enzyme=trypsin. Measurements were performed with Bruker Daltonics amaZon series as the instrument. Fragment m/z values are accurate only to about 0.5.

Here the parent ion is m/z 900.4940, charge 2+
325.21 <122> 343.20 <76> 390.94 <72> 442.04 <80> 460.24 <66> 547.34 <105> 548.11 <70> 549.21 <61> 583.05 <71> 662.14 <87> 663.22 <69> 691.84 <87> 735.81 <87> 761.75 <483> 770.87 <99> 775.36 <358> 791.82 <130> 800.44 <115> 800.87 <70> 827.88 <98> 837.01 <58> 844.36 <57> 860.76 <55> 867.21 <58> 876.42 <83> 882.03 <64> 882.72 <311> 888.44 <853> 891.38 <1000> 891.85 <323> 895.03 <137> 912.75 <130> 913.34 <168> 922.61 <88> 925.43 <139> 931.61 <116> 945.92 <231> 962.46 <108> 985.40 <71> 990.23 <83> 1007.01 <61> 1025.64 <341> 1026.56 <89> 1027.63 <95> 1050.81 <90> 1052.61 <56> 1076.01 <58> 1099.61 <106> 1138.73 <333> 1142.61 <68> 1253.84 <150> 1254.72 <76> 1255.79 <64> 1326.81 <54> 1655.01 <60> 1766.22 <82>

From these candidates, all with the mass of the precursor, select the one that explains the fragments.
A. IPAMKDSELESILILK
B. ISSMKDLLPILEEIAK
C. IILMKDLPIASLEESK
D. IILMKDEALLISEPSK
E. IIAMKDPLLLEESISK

B.

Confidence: 0.99
Identified fragments:
m/z 460.24: y4
m/z 547.34: b5
m/z 662.14: b6
m/z 691.84: y12++
m/z 775.36: b7
m/z 800.44: y14++
m/z 844.36: y15++
m/z 888.44: b8
m/z 891.38: parent-H2O++
m/z 912.75: y8
m/z 985.40: b9
m/z 1025.64: y9
m/z 1026.56: y9 M+1
m/z 1138.73: y10
m/z 1253.84: y11
m/z 1254.72: y11 M+1